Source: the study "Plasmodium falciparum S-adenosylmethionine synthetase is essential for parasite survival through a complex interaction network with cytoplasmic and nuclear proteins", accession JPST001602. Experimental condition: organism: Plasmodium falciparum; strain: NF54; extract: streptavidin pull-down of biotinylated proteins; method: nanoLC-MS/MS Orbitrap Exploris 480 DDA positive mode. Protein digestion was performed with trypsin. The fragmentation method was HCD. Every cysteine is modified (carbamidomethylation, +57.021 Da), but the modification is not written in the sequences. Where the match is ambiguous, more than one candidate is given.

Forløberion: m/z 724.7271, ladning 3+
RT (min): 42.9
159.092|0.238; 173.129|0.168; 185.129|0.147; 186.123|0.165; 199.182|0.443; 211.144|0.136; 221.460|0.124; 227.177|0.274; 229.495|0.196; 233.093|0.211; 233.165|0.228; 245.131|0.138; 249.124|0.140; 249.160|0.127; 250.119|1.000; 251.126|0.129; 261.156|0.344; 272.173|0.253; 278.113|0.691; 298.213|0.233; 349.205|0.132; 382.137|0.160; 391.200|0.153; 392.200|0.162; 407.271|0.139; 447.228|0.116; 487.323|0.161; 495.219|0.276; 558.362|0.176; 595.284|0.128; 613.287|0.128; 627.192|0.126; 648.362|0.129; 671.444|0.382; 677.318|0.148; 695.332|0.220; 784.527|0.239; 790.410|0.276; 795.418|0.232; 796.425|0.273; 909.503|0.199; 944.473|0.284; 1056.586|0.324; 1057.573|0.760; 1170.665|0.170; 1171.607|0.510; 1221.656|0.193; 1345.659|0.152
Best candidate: DEHILSISENSYLLALLNK
Conf.: 0.99
Modified residues: none; Chemical formula: C97H158N24O32; Theoretical neutral mass: 2171.1474 Da; Intensity explained: 23%; Backbone bonds with an ion: 9 of 18; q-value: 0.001; Measured neutral mass: 2171.159 Da; Order not fixed by the main ion series: D1-H3, L5-S6, I7-S11, N18-K19
Peaks accounted for:
671.444  y6
261.156  y2
495.219  b4
790.410  b7-H2O
784.527  y7
298.213  LLA internal
695.332  b6
558.362  y5
487.323  y4
382.137  b3
677.318  b6-H2O
613.287  b11^2